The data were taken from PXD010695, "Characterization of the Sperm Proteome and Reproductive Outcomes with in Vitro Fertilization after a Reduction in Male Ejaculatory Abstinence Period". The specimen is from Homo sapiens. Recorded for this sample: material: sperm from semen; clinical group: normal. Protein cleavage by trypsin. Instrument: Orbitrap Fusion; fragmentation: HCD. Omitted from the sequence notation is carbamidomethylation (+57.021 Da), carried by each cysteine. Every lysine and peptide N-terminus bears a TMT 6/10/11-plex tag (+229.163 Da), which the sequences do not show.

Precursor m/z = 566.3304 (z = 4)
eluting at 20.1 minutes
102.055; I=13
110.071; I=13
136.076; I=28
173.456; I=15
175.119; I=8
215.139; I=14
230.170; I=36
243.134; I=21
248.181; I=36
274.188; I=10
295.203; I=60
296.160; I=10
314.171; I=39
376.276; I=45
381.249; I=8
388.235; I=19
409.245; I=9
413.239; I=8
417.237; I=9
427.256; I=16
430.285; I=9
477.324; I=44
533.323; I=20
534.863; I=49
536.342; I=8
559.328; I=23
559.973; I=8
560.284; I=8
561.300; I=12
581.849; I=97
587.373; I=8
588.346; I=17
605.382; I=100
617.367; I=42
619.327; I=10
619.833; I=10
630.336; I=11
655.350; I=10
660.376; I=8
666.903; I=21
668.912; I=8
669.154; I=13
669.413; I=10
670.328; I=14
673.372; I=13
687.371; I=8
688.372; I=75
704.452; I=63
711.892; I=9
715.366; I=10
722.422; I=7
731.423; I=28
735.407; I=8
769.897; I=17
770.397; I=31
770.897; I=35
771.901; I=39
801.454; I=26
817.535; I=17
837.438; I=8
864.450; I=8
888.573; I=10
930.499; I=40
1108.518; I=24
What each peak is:
| m/z | ion |
|---|---|
| 175.119 | y1 |
| 274.188 | y2 |
| 533.323 | y7(2+) |
| 581.849 | y8(2+) |
| 388.235 | y8(3+) |
| 617.367 | y9(2+) |
| 666.903 | y10(2+) |
| 731.423 | y11(2+) |
| 430.285 | b2 |
| 559.328 | b3 |
| 688.372 | b4 |
| 801.454 | b5 |
| 930.499 | b6 |
| 722.422 | y11-H2O(2+) |
| 660.376 | a4 |
| 413.239 | int. IEVA |
| 102.055 | imm(E) |
| 110.071 | imm(H) |
| 230.170 | whole tag |
Ranking:
1. SIEEIEVAPPKAHEVR - high, 99%
Calculated monoisotopic mass: 2261.2785 Da; Precursor error: +6.2 ppm; Intensity explained: 35%; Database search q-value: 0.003; Precursor neutral mass: 2261.292 Da; Peptide ends: one end was not made by the enzyme; Residues whose order the peaks leave open: S1-I2, P10-E14